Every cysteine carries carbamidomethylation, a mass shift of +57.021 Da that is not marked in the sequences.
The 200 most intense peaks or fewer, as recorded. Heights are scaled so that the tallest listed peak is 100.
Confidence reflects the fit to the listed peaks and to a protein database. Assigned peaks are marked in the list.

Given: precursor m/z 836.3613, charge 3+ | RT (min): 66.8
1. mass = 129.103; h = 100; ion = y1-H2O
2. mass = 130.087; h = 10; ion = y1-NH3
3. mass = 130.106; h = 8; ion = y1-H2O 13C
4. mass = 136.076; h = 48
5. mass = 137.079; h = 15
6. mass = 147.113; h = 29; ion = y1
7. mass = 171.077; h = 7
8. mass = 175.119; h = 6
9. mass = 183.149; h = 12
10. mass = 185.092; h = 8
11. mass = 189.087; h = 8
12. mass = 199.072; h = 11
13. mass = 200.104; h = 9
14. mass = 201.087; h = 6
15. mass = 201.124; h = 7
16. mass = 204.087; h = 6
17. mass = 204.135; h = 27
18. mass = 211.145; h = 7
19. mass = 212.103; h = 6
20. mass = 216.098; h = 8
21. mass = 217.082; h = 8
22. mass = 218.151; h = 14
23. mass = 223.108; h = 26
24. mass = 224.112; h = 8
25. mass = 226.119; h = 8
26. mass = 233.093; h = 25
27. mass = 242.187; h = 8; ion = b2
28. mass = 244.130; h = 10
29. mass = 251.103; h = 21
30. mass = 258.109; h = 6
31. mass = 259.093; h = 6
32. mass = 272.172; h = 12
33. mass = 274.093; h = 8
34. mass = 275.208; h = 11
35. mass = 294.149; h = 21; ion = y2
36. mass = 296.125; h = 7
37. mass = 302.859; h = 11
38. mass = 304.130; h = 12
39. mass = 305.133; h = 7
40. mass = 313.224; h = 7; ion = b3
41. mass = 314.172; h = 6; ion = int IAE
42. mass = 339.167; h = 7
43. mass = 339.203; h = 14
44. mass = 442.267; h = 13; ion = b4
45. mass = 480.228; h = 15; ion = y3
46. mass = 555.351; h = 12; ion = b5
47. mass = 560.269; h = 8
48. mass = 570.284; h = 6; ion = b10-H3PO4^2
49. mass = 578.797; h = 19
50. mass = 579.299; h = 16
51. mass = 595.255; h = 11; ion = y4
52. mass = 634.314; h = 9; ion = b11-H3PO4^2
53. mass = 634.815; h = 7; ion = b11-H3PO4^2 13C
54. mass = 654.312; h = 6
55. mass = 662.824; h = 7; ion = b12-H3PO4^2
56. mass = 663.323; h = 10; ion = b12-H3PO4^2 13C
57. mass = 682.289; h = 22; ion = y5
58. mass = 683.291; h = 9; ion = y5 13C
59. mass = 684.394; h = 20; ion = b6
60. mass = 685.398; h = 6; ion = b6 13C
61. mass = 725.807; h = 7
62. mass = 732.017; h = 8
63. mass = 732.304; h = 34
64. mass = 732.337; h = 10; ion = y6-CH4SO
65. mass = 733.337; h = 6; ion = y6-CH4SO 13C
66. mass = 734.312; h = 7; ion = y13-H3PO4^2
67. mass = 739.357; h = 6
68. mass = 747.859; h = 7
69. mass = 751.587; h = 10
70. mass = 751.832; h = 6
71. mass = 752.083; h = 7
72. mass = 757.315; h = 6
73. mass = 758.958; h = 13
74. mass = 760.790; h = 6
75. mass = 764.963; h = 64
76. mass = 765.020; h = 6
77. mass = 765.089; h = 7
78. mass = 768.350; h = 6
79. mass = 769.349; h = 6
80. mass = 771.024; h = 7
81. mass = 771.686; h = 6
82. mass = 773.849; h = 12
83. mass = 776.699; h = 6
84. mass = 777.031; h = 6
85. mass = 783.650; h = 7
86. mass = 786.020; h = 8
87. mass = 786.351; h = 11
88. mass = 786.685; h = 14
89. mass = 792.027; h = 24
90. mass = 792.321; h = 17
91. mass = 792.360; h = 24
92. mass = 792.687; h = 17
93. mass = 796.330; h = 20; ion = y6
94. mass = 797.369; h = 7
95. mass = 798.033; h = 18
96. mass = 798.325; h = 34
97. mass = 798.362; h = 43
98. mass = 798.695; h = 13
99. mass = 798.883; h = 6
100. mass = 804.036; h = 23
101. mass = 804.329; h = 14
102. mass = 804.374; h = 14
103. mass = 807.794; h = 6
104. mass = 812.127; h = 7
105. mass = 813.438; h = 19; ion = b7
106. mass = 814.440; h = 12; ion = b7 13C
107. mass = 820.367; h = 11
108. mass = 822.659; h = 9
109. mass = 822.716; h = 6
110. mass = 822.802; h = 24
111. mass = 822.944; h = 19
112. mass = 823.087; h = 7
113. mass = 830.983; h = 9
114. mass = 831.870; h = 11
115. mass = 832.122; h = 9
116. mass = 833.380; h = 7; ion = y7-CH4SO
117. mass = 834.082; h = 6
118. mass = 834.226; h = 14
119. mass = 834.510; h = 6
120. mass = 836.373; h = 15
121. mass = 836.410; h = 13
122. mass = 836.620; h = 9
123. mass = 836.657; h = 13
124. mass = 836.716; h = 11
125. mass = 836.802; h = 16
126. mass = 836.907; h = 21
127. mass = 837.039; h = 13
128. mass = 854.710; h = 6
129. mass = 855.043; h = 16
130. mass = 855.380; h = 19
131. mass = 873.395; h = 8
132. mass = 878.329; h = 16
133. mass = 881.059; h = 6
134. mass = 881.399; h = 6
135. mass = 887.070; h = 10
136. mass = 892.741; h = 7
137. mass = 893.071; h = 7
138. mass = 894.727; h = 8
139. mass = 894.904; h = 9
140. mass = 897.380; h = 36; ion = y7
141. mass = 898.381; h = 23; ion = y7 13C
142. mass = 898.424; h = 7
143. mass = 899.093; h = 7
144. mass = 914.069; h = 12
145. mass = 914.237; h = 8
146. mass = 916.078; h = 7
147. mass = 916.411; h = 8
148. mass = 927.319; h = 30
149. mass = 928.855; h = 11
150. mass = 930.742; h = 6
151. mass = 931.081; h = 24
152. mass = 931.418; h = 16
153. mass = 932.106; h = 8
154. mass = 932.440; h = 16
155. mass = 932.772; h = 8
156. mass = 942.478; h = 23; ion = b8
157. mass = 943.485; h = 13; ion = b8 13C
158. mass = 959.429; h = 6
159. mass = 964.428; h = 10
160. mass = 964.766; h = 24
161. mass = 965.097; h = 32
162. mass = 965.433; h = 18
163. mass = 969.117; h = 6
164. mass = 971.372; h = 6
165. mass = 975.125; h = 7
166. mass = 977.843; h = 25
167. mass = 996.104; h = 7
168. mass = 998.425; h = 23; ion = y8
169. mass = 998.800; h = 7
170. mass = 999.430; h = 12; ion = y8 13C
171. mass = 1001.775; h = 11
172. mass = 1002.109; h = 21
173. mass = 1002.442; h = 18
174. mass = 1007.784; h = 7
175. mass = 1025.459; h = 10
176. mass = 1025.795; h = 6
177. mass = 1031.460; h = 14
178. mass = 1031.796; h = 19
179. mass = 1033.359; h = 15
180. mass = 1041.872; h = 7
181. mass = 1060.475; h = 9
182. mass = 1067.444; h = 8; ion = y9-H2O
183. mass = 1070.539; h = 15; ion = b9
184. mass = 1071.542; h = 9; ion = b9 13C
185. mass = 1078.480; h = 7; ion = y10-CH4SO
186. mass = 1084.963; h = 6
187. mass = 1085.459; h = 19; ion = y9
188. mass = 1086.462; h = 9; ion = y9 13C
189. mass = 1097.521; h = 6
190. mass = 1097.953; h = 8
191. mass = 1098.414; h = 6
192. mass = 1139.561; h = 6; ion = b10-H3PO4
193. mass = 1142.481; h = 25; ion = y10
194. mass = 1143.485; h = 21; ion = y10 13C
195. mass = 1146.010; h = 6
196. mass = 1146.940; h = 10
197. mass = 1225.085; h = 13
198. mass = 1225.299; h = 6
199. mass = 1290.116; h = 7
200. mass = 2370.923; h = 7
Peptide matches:
- KIAELEEEQS(ph)QGSTTNSDWM(ox)K (0.99)
PTMs: phosphorylation on S10 and oxidation on M20
Molecular formula: C100H160N27O44PS
Backbone bonds with an ion: 18 of 20
Protein's organism: Homo sapiens
Residues whose order the peaks leave open: K1-I2, S10-Q11

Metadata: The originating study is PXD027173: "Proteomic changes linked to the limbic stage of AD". The sample material stems from Homo sapiens. The sample: material: brain tissue, entorhinal cortex; clinical group: Alzheimer's disease (Braak stage III-IV); extract: Fe(III)-IMAC phosphopeptide enrichment. enzyme=trypsin. Instrument = Q Exactive HF; fragmentation = HCD.